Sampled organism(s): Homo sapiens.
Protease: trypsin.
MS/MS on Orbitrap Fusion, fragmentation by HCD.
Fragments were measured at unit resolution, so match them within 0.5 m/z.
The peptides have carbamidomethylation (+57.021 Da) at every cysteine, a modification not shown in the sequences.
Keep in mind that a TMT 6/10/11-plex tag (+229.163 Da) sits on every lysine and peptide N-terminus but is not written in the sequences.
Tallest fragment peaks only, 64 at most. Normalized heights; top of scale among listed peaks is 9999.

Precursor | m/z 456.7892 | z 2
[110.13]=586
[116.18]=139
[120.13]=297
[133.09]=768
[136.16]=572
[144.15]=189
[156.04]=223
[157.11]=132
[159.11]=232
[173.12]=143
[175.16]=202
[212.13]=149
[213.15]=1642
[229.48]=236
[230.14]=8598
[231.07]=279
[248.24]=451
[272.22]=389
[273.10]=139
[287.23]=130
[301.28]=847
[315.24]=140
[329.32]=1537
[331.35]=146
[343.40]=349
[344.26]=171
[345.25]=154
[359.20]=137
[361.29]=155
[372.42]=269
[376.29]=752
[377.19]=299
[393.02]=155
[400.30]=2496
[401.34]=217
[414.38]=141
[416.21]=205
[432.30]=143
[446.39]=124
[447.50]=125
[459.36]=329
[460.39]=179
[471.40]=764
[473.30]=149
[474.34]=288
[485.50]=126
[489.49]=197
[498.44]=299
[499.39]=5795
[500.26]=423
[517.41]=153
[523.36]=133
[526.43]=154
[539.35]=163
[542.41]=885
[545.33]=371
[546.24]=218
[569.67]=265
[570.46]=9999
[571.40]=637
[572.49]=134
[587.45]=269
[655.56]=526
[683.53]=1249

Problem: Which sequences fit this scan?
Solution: VAVAIPN - 99%

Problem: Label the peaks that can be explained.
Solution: 133.09 is y1, 213.15 is y2-NH3, 230.14 is y2, 301.28 is a1, 329.32 is b1, 372.42 is a2, 400.30 is b2, 401.34 is b2 isotope, 471.40 is a3, 499.39 is b3, 500.26 is b3 isotope, 542.41 is a4, 570.46 is b4, 571.40 is b4 isotope, 655.56 is a5, 683.53 is b5

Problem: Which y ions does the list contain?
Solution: y1 and y2.

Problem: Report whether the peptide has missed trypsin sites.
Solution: The peptide contains none.

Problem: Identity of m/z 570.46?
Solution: At m/z 570.46 the ion is b4, which denotes the first 4 residues (VAVA), charge 1+.